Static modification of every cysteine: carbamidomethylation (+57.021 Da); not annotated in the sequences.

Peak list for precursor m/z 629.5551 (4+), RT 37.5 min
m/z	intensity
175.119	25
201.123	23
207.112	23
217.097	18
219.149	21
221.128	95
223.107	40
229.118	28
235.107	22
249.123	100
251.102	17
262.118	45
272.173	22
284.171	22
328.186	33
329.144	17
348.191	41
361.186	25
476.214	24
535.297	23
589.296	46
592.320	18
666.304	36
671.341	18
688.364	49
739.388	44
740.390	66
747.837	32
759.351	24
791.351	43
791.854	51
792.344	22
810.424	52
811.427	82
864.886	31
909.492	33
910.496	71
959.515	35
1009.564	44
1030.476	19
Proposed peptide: FNVDLVVFSYSDVAHEYVM[Oxidation]HK 99%
Calculated mass: 2514.1889 Da
Precursor mass error: +0.9 ppm
Bonds covered: 11 of 20
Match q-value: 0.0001
Source protein: CobW/HypB/UreG nucleotide-binding domain-containing protein (COPRO5265_1089, B5Y9F3)
Protein's organism: Coprothermobacter proteolyticus
Observed mass: 2514.191 Da
Peak assignments: 262.118 (b2) | 284.171 (y2) | 328.186 (internal-VDL) | 329.144 (internal-NVD) | 361.186 (b3) | 476.214 (b4) | 589.296 (b5) | 666.304 (y11++) | 671.341 (b6-NH3) | 688.364 (b6) | 747.837 (y12++) | 759.351 (y13-CH4SO++) | 791.351 (y13++) | 791.854 (y13++ 13C) | 864.886 (y14++) | 1030.476 (y8)

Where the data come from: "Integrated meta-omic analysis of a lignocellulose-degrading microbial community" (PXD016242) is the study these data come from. Sample conditions: organism: SEM1b microbial consortium (Ruminiclostridium thermocellum, Coprothermobacter proteolyticus, Methanothermobacter thermautotrophicus and others); material: cells from culture; medium: spruce cellulose medium; time: 18 h. Digested with trypsin. Mass spectrometer: Q Exactive. Fragmentation method: HCD.